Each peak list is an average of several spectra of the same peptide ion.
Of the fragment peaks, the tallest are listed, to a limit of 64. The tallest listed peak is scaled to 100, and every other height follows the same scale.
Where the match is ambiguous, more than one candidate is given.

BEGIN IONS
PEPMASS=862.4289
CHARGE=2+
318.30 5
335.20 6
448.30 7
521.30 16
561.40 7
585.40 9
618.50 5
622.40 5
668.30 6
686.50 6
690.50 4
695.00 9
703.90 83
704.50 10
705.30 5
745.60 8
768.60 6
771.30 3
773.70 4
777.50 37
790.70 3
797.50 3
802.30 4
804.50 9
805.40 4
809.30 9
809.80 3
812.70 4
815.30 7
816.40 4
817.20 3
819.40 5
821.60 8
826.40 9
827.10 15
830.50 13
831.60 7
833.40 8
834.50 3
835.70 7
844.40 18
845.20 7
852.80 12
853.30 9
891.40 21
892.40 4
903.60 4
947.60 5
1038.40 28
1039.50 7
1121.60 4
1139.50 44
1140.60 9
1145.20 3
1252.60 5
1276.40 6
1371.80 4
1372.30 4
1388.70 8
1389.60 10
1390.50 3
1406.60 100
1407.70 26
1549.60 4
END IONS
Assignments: y2 (335.20), y3 (448.30), y4 (561.40), y5 (690.50), y6 (804.50), y7 (891.40), y8 (1038.40), y9 (1139.50), y10 (1252.60), y12 (1406.60), y12^2 (703.90), y13^2 (777.50), b6 (585.40), b7 (686.50), b8 (833.40), b12 (1276.40), b13 (1389.60), b14 (1549.60), y9-18 (1121.60), y12-18 (1388.70), y12-18^2 (695.00), b7-18 (668.30), b8-18 (815.30), b13-18 (1371.80), parent-18^2 (853.30), b8-18+i (816.40), b8+i (834.50), y8+i (1039.50), y9+i (1140.60), b13+i (1390.50), y12+i (1407.70)
Putative IDs:
- GLM(+15.99)PGLTFSNELIC(+57.02)R	0.99
Mods: oxidation on M3 and carbamidomethylation on C14
Theoretical neutral mass: 1722.8433 Da
Explained intensity: 69%
Backbone bonds with an ion: 12 of 14
Protein's organism: Schizosaccharomyces pombe
Order taken from the database: G1-L2, P4-G5

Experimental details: In terms of species, the sample is from Schizosaccharomyces pombe. Fragmentation type: CID. Fragments were measured at unit resolution, so match them within 0.5 m/z.